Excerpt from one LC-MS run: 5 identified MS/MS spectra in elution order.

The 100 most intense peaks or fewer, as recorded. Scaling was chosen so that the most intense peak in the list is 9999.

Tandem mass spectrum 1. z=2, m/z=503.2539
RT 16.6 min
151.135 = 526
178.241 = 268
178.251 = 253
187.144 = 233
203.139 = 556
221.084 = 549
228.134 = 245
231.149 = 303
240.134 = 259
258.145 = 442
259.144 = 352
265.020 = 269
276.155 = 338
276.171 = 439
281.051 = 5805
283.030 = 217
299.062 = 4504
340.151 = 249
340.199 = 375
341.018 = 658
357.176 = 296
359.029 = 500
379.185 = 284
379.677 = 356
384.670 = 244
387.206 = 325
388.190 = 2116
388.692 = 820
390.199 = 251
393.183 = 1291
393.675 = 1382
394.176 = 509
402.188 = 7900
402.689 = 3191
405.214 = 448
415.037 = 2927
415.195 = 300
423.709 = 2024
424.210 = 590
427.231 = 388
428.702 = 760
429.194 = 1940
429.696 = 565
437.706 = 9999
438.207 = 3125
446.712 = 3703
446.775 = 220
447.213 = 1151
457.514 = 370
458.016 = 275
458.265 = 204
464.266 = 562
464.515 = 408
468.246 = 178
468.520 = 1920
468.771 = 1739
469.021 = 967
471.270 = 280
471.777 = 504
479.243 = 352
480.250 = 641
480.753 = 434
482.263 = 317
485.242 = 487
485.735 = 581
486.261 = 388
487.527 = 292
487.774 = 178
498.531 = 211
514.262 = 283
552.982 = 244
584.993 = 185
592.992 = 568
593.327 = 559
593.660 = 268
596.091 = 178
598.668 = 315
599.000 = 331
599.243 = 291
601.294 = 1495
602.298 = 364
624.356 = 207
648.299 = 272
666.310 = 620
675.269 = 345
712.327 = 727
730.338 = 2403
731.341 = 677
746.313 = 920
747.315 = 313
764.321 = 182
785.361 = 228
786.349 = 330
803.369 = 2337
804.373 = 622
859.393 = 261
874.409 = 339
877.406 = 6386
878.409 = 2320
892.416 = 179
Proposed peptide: KFESSSHAI (0.99)
PTMs: none | Matched intensity: 55% | Protein: Exocyst complex component 4 (EXOC4, Q96A65) | Neutral mass: 1004.493 Da
Fragment assignments:
* 203.139 = y2
* 340.199 = y3
* 427.231 = y4
* 514.262 = y5
* 601.294 = y6
* 730.338 = y7
* 877.406 = y8
* 276.171 = b2
* 405.214 = b3
* 666.310 = b6
* 803.369 = b7
* 402.188 = b7^2
* 874.409 = b8
* 437.706 = b8^2
* 712.327 = y7-H2O
* 859.393 = y8-H2O
* 259.144 = b2-NH3
* 387.206 = b3-H2O
* 388.190 = b3-NH3
* 648.299 = b6-H2O
* 785.361 = b7-H2O
* 786.349 = b7-NH3
* 393.183 = b7-H2O^2
* 393.675 = b7-NH3^2
* 428.702 = b8-H2O^2
* 429.194 = b8-NH3^2
* 394.176 = b7-NH3^2 13C
* 402.689 = b7^2 13C
* 429.696 = b8-NH3^2 13C
* 438.207 = b8^2 13C
* 602.298 = y6 13C
* 731.341 = y7 13C
* 804.373 = b7 13C
* 878.409 = y8 13C

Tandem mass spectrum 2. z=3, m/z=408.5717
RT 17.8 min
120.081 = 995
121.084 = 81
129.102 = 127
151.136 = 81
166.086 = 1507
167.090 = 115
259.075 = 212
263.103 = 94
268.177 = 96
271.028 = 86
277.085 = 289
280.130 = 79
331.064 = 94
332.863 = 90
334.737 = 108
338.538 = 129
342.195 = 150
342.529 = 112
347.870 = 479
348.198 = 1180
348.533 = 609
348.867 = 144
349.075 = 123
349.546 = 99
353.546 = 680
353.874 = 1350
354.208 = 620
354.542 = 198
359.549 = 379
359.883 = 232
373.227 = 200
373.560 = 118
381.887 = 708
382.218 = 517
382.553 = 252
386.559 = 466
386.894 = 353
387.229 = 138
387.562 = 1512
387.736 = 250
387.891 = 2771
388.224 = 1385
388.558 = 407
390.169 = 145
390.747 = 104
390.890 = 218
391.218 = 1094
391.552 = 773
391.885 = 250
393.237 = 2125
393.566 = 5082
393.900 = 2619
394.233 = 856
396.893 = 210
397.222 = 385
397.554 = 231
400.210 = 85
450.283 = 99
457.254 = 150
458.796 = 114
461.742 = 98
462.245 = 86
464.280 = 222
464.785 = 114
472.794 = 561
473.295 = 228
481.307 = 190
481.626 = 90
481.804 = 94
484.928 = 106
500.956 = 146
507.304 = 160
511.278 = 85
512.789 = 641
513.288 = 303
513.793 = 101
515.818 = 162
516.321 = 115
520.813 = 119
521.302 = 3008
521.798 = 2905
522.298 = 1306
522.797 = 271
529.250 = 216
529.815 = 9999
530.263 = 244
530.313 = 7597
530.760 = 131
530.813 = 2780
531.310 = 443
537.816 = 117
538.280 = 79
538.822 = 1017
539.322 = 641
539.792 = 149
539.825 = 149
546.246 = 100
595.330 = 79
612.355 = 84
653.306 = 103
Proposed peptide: KRKVREFNF (0.90)
PTMs: none | Matched intensity: 41% | Protein: General transcription factor II-I (GTF2I, P78347) | Neutral mass: 1222.693 Da
Fragment assignments:
* 166.086 = y1
* 280.130 = y2
* 334.737 = b5^2
* 472.794 = b7^2
* 529.815 = b8^2
* 263.103 = y2-NH3
* 461.742 = y7-NH3^2
* 539.792 = y8-NH3^2
* 268.177 = b2-NH3
* 390.747 = b6-NH3^2
* 464.280 = b7-NH3^2
* 520.813 = b8-H2O^2
* 521.302 = b8-NH3^2
* 612.355 = precursor^2
* 120.081 = imm(F)
* 121.084 = imm(F) 13C
* 167.090 = y1 13C
* 462.245 = y7-NH3^2 13C
* 464.785 = b7-NH3^2 13C
* 473.295 = b7^2 13C
* 530.313 = b8^2 13C
* 530.813 = b8^2 13C2
* 531.310 = b8^2 13C3

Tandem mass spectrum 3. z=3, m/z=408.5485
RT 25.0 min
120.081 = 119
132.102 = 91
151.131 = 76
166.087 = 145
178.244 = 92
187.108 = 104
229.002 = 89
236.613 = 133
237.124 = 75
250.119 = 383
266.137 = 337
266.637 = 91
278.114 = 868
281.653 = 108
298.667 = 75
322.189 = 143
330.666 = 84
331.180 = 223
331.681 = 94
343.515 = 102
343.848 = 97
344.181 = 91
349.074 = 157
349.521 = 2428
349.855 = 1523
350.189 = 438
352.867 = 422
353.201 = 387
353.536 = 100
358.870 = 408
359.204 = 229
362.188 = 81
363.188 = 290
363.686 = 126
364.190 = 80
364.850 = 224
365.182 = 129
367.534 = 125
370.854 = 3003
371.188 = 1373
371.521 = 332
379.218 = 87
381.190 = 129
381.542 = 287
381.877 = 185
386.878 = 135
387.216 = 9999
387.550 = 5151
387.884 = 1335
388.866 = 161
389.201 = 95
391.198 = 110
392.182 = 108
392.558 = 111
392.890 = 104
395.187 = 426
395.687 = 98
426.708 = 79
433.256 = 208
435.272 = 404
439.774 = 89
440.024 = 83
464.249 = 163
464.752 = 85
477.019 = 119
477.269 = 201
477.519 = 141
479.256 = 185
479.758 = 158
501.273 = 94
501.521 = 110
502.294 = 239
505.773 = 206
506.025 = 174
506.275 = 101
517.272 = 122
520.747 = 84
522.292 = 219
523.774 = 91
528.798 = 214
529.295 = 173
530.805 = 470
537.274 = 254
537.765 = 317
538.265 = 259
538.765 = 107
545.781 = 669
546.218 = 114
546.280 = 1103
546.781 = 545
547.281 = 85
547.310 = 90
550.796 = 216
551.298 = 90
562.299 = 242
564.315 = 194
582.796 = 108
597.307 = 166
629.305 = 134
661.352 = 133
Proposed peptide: RRM(ox)AEEFRL (0.90)
PTMs: oxidation on M3 | Matched intensity: 43% | Protein: DNA-directed RNA polymerase II subunit RPB1 (POLR2A, P24928) | Neutral mass: 1222.624 Da
Fragment assignments:
* 132.102 = y1
* 435.272 = y3
* 564.315 = y4
* 330.666 = b5^2
* 395.187 = b6^2
* 537.765 = b8-H2O^2
* 387.216 = precursor-CH4SO^3
* 120.081 = imm(F)
* 387.550 = precursor-CH4SO^3 13C
* 387.884 = precursor-CH4SO^3 13C2
* 395.687 = b6^2 13C
* 538.265 = b8-H2O^2 13C
* 538.765 = b8-H2O^2 13C2
Likely interfering peptide: RYLENGKETL (3+, m/z 408.22): b3 433.256, y5 547.310, b4 562.299, y6 661.352

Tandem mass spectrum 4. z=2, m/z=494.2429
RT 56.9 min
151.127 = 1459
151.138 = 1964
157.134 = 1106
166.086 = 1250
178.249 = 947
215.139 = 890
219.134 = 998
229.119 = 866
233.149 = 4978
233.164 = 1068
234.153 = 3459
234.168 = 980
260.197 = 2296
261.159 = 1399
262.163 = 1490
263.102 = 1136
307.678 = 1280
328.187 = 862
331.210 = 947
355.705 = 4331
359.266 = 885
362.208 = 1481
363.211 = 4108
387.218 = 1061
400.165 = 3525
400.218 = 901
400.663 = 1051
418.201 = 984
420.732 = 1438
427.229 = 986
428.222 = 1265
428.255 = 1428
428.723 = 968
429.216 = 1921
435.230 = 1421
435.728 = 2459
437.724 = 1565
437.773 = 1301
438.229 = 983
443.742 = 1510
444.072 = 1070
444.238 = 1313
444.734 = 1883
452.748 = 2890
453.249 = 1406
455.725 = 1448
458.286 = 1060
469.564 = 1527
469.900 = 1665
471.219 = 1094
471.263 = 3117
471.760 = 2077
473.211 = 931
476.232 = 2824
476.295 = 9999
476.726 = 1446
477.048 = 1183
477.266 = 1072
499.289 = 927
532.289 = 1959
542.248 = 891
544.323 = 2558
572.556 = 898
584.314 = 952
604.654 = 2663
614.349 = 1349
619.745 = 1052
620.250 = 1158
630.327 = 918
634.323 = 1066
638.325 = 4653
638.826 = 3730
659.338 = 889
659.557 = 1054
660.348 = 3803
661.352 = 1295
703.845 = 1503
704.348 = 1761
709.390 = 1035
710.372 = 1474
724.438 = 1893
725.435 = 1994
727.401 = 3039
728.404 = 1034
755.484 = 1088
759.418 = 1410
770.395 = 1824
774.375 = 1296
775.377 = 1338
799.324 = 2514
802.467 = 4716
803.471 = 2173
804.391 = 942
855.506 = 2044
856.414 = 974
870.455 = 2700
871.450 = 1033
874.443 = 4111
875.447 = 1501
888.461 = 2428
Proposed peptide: IFGQTSSTF (0.90)
PTMs: none | Matched intensity: 5% | Neutral mass: 986.471 Da
Fragment assignments:
* 166.086 = y1
* 542.248 = y5
* 261.159 = b2
* 634.323 = b6
* 429.216 = b4-NH3
* 804.391 = b8-H2O
* 233.164 = a2

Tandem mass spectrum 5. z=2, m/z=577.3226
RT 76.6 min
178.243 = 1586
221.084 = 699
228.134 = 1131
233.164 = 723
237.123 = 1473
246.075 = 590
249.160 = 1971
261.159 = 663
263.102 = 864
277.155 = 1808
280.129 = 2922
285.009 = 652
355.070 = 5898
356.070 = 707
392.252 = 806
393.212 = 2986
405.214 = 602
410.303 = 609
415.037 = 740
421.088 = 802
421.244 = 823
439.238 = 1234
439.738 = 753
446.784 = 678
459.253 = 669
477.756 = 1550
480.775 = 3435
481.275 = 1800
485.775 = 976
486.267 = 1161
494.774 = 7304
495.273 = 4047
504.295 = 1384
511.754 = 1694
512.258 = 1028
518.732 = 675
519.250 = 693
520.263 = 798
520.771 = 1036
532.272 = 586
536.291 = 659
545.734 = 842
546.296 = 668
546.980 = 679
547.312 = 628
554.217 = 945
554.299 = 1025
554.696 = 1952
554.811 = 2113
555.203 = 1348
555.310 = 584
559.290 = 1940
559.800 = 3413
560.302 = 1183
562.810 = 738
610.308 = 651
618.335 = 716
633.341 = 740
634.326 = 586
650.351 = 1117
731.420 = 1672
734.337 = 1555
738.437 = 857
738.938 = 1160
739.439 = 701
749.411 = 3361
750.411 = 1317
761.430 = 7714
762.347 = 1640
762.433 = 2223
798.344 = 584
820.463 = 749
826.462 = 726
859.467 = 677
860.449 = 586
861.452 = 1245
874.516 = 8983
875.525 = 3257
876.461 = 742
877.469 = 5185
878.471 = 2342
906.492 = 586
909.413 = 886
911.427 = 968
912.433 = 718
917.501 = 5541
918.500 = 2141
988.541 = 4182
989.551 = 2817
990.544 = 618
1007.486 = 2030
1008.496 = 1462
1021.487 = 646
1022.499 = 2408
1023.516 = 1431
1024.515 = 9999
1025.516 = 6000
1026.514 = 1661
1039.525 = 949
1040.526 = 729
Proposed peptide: SRFLSGIINF (0.99)
PTMs: none | Matched intensity: 20% | Protein: Kinetochore protein Nuf2 (NUF2, Q9BZD4) | Neutral mass: 1152.631 Da
Fragment assignments:
* 280.129 = y2
* 393.212 = y3
* 650.351 = y6
* 504.295 = b4
* 761.430 = b7
* 874.516 = b8
* 263.102 = y2-NH3
* 546.296 = y5-NH3
* 485.775 = b9-H2O^2
* 486.267 = b9-NH3^2
* 405.214 = int FLSG
* 762.433 = b7 13C
* 875.525 = b8 13C

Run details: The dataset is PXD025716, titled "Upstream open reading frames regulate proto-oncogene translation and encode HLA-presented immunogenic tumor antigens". Species sampled: Homo sapiens. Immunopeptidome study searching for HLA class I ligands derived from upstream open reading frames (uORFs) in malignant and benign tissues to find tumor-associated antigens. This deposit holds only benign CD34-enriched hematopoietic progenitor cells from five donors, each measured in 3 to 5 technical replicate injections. Experimental condition: material: CD34-enriched hematopoietic progenitor cells from mobilized blood; clinical group: benign (no hematological malignancy); extract: HLA class I peptides (W6/32 immunoaffinity); method: nano-LC-MS/MS, Orbitrap Fusion Lumos, CID, positive. Note that the peptides were measured with no protease digestion. MS/MS fragmentation: CID.